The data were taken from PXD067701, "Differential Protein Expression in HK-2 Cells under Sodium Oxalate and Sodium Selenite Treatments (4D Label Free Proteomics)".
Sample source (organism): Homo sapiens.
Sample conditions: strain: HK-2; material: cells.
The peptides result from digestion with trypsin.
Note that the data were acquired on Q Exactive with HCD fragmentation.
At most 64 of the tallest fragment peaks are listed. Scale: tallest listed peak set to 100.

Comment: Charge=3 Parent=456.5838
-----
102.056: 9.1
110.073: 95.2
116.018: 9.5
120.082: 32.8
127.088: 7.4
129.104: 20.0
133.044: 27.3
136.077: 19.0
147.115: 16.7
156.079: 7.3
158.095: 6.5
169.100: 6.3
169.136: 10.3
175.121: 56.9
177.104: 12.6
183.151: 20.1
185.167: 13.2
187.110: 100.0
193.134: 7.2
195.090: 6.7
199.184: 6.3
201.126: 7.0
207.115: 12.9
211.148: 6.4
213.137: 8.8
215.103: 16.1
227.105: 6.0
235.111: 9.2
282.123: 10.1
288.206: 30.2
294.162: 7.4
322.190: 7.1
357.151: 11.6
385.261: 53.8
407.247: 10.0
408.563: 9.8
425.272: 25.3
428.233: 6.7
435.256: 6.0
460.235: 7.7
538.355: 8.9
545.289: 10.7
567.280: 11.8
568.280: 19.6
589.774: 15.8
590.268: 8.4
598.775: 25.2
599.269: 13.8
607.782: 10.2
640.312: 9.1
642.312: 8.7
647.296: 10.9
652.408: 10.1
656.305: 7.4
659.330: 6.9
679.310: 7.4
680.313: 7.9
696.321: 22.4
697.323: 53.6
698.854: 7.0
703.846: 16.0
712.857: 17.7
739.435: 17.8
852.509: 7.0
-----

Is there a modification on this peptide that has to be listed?
No.

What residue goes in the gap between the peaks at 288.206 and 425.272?
The residue matching the gap of 137.066 is histidine (H), residue mass 137.059.

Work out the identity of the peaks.
y1 = 175.121, y2 = 288.206, y3 = 425.272, y3^2 = 213.137, y4 = 538.355, y6 = 739.435, y7 = 852.509, y10^3 = 408.563, b3 = 282.123, y1-17 = 158.095, imm. H = 110.073, imm. F = 120.082

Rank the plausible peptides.
  SGHSFLSNLHLR - very high